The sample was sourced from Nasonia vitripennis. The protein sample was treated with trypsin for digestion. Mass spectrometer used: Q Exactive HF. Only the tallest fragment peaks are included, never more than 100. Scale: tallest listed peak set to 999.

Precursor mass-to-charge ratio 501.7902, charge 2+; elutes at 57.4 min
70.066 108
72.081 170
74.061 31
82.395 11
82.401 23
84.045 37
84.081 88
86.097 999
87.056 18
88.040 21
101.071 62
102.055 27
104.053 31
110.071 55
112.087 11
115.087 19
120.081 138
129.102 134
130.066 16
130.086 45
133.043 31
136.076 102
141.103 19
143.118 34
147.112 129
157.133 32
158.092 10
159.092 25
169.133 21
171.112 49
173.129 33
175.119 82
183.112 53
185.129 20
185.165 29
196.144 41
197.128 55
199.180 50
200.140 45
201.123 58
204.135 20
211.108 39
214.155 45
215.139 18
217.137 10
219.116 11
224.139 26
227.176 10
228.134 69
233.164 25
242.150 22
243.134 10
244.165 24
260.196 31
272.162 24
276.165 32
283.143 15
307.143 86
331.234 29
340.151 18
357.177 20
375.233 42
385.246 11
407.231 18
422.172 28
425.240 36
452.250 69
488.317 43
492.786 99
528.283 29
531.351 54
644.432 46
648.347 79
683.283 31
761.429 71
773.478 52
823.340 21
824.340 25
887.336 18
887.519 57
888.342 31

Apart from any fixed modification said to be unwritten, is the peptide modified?
Yes, modified as follows: carbamidomethylation on C4.

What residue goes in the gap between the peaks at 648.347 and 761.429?
Gap of 113.082 observed, consistent with residue mass 113.084 for leucine or isoleucine (L/I).

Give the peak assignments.
175.12 y1 +R, 276.17 y2 +T, 375.23 y3 +V, 488.32 y4 +L, 648.35 y5 +C[Carbamidomethyl], 761.43 y6 +L, 242.15 b2 +QL, 158.09 y1-NH3, 224.14 b2-H2O, 101.07 a1, 214.16 a2, 492.79 precursor-H2O++, 173.13 internal-VT-CO, 183.11 internal-VT-H2O, 199.18 internal-LL-CO, 201.12 internal-VT, 227.18 internal-LL, 72.08 imm. V, 74.06 imm. T, 84.05 imm. Q-NH3, 86.10 imm. L/I, 112.09 imm. R-NH3, 133.04 imm. C(cam)

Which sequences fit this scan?
QLLC[Carbamidomethyl]LVTR
Posterior probability: 99%
Likely interfering peptide: INELSLAIK (2+, m/z 500.81): 147.11 y1, 228.13 b2, 260.20 y2, 331.23 y3, 357.18 b3, 531.35 y5, 644.43 y6, 773.48 y7, 887.52 y8